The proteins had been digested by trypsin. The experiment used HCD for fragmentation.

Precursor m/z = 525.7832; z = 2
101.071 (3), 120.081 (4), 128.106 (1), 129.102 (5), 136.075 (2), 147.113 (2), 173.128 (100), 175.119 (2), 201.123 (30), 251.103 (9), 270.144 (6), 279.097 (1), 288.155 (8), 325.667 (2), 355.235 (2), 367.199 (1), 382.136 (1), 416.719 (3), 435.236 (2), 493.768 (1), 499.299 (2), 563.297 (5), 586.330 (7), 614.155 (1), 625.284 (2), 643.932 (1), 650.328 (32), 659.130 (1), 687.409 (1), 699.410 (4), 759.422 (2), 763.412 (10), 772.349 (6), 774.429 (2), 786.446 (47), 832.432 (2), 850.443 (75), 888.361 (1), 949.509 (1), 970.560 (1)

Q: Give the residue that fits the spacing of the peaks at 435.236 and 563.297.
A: The two peaks differ by 128.061; this matches glutamine (Q), residue mass 128.059.

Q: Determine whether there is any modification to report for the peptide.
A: Yes, report oxidation on M7.

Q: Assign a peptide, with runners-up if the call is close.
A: TVSLSQM[Oxidation]LR
Estimated probability: 0.99

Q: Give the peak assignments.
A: {"101.071": "imm Q", "173.128": "a2", "175.119": "y1", "201.123": "b2", "270.144": "b3-H2O", "288.155": "b3", "325.667": "y5++", "416.719": "y7-H2O++", "435.236": "y3", "499.299": "y4-CH4SO", "563.297": "y4", "586.330": "y5-CH4SO", "650.328": "y5", "699.410": "y6-CH4SO", "763.412": "y6", "786.446": "y7-CH4SO", "832.432": "y7-H2O", "850.443": "y7", "949.509": "y8"}

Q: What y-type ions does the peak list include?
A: y1, y3, y4, y5, y6, y7 and y8.